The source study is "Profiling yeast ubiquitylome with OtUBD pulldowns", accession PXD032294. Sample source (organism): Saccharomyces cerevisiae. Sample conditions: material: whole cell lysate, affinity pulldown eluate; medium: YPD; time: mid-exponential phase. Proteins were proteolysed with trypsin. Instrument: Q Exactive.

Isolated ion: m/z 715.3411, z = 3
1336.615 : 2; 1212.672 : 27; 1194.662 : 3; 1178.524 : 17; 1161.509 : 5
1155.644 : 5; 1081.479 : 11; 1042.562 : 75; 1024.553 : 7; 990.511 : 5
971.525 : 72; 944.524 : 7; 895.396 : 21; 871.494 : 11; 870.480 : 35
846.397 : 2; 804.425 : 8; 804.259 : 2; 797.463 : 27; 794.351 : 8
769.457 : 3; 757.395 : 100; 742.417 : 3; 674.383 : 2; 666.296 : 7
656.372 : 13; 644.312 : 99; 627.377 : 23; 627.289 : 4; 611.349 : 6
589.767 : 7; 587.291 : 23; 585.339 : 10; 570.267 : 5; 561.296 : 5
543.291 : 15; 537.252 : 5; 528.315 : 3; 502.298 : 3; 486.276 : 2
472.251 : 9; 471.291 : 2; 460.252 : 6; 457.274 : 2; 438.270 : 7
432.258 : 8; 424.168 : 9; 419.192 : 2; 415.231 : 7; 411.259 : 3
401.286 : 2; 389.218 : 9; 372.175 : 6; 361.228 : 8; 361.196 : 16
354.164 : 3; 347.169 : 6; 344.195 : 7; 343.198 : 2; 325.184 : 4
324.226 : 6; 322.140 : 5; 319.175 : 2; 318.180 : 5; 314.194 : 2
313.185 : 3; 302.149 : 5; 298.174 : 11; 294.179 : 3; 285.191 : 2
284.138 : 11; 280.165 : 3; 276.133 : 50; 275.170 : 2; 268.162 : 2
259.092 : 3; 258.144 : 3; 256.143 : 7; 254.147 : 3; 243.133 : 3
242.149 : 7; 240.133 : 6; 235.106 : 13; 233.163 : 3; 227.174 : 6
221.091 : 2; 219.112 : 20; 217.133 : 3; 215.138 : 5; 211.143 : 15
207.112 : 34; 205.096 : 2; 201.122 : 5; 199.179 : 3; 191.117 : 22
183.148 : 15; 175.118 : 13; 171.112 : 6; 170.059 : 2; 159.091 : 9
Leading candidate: SFSPIIYGTPWTQELC[Methylthio]QK, probability 0.90
Modifications: methylthio (MMTS) blocking on C16
Chemical formula: C98H146N22O28S2
Explained intensity: 14%
Bond coverage: 12 of 17
Stretches of unproven order: S1-F2, I5-Y7, G8-T9, Q17-K18
Fragment matches: y_2 +QK = 275.170, y_3 +C[Methylthio] = 424.168, y_4 +L = 537.252, y_5 +E = 666.296, y_6 +Q = 794.351, y_7 +T = 895.396, y_8 +W = 1081.479, y_9 +P = 1178.524, y_9(2+) = 589.767, y_11 +GT = 1336.615, b_2 +SF = 235.106, b_3 +S = 322.140, b_4 +P = 419.192, y_2-NH3 = 258.144, y_9-NH3 = 1161.509, a_2 = 207.112, imm W = 159.091